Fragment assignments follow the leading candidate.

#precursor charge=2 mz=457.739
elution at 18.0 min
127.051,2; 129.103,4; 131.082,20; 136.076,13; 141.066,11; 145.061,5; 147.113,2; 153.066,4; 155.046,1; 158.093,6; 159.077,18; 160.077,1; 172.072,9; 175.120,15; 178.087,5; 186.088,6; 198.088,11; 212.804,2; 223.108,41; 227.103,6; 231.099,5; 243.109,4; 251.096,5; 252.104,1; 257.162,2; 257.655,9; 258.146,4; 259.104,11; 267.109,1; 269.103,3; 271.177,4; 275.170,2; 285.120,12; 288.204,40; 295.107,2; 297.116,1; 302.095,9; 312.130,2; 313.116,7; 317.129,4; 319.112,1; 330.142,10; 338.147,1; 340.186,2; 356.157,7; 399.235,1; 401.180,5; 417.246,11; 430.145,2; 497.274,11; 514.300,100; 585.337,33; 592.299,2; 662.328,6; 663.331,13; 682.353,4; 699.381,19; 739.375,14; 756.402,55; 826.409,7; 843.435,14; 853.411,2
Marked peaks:
175.120,y1 +R
288.204,y2 +L
417.246,y3 +E
514.300,y4 +P
257.655,y4²⁺
585.337,y5 +A
699.381,y6 +N
756.402,y7 +G
843.435,y8 +S
159.077,b2 +AS
330.142,b4 +GN
401.180,b5 +A
158.093,y1-NH3
271.177,y2-NH3
399.235,y3-H2O
497.274,y4-NH3
682.353,y6-NH3
739.375,y7-NH3
826.409,y8-NH3
141.066,b2-H2O
198.088,b3-H2O
312.130,b4-H2O
313.116,b4-NH3
131.082,a2
127.051,internal-SG-H2O
145.061,internal-SG
172.072,internal-GN
186.088,internal-NA
227.103,internal-PE
243.109,internal-GNA
259.104,internal-SGN
340.186,internal-PEL
Putative peptide: ASGNAPELR, probability 0.99
Intensity explained: 75% | Backbone bonds with an ion: 8 of 8 | Taxon: Brucella abortus | Neutral mass: 913.463 Da | Order taken from the database: none

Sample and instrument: Organism of origin: Brucella abortus. Conditions of this sample: strain: 104-M; material: cells. The proteins underwent trypsin digestion. The peptides were measured on Q Exactive.